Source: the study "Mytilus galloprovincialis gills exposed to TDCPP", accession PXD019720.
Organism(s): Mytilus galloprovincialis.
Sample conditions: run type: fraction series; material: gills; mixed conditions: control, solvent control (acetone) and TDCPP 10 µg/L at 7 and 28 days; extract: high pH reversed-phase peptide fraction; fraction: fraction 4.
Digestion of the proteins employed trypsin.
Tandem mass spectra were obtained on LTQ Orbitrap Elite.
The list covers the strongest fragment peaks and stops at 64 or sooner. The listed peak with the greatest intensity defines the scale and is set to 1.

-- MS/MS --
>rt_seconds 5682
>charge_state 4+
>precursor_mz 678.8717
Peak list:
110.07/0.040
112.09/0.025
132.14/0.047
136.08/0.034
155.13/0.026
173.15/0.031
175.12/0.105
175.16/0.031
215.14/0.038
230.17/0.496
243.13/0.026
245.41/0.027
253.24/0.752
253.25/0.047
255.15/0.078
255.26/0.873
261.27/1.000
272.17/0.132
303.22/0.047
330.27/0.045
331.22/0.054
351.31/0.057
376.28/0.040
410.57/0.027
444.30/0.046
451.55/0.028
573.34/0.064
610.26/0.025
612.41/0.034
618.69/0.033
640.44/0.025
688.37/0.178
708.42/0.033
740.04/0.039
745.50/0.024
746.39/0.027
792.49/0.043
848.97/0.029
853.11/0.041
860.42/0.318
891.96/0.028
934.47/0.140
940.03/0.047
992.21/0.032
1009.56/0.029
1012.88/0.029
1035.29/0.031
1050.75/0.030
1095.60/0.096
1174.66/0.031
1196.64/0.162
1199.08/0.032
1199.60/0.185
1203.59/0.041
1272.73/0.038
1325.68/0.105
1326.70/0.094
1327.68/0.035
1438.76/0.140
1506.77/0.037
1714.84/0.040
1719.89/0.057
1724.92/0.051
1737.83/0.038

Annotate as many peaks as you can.
  175.12 y1 +R
  272.17 y2 +P
  792.49 y4 +YK(tmt)
  1095.60 y7 +SSE
  1196.64 y8 +T
  1325.68 y9 +E
  1438.76 y10 +I
  331.22 b1 +(tmt)-T
  444.30 b2 +L
  573.34 b3 +E
  688.37 b4 +D
  860.42 b6 +GD
  255.15 y2-17
  612.41 y3-17
  303.22 a1
  112.09 immonium R-17
  136.08 immonium Y
  230.17 intact tag

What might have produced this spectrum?
(tmt)-TLEDGDGK(tmt)IETSSEYK(tmt)PR [confident]

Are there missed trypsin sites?
After K8; 1 in total.

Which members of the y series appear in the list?
y1, y2, y4, y7, y8, y9 and y10.